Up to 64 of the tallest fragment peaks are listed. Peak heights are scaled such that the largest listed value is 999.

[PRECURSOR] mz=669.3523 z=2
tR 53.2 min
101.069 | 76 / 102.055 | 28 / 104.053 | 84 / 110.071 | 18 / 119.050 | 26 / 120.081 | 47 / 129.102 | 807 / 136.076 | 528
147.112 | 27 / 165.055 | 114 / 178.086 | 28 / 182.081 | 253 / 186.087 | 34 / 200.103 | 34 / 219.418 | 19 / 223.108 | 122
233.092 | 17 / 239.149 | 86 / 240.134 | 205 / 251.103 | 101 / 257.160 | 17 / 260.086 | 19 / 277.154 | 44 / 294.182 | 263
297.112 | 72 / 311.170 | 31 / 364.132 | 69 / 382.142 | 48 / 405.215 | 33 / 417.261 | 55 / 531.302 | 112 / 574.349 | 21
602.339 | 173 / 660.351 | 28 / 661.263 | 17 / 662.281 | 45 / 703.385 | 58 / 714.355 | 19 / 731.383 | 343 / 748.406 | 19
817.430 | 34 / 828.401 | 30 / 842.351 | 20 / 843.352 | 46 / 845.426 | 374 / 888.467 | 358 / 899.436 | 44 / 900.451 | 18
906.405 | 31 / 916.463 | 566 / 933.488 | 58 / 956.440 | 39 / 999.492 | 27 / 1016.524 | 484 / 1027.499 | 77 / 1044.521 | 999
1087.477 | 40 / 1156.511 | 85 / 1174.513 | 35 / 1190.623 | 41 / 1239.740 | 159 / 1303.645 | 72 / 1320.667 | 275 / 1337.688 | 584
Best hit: RFLNAENAQKF (0.99)
Chemical formula: C60H92N18O17
Monoisotopic mass: 1336.6888 Da
Backbone bonds with an ion: 7 of 10
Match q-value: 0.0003
Organism: Homo sapiens
Measured neutral mass: 1336.690 Da
Residues the ladder does not order: R1-L3, K10-F11
Fragment matches:
* 1044.52 = b9
* 1337.69 = precursor
* 916.46 = b8
* 1016.52 = y9-H2O
* 845.43 = b7
* 888.47 = a8
* 731.38 = b6
* 294.18 = y2
* 602.34 = b5
* 531.30 = b4
* 1027.50 = b9-NH3
* 101.07 = imm(Q)
* 703.39 = a6
* 417.26 = b3
* 120.08 = imm(F)
* 277.15 = y2-NH3
* 899.44 = b8-NH3
* 200.10 = int AQ
* 186.09 = int NA
* 817.43 = a7
* 405.22 = y3-NH3
* 828.40 = b7-NH3
* 660.35 = precursor-H2O++
* 102.06 = imm(E)
* 574.35 = a5
* 714.36 = b6-NH3
* 257.16 = int QK

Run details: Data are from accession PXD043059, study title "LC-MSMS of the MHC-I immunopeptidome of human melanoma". The analysed material came from Homo sapiens. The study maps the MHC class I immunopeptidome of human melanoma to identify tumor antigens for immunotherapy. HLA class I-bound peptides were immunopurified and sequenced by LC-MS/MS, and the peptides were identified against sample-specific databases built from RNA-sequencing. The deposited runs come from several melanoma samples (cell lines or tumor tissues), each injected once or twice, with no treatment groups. Recorded for this sample: extract: MHC class I immunoprecipitated peptides. Digestion protocol: none (no protease). Analysis was carried out on orbitrap.